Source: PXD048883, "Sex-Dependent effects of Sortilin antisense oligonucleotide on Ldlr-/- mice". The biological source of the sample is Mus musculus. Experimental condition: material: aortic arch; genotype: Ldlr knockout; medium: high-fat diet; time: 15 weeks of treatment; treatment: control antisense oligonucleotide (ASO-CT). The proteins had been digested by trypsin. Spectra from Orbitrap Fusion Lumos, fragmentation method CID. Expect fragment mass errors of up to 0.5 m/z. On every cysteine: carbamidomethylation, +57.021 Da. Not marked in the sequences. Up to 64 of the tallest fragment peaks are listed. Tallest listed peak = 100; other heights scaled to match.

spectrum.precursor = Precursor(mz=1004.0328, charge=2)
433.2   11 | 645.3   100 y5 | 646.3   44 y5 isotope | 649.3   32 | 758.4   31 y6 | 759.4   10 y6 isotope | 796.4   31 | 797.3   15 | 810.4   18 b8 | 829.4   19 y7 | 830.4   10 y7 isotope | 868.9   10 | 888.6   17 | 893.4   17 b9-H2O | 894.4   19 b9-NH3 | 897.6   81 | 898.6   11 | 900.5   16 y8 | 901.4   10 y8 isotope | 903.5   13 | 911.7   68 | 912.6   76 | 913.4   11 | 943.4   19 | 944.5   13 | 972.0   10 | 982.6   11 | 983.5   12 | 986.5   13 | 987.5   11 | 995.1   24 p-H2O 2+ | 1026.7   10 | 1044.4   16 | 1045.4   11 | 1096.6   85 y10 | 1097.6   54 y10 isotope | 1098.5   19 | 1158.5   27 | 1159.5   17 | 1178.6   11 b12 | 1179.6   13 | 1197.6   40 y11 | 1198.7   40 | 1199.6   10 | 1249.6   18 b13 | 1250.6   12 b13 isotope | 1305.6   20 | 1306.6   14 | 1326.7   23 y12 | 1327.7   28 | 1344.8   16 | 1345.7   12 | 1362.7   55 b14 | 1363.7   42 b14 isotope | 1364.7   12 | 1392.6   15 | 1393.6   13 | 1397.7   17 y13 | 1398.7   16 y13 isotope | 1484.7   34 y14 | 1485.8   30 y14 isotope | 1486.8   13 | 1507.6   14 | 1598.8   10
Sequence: PSPQLSAETPVAALPEFPR (secure, 99%)
PTMs: none
Theoretical neutral mass: 2006.0473 Da
Explained intensity: 49%
Bond coverage: 9 of 18
Source protein: Tensin-1 (Tns1, E9Q0S6)
Position in protein: 846-864
Organism: Mus musculus
Precursor neutral mass: 2006.051 Da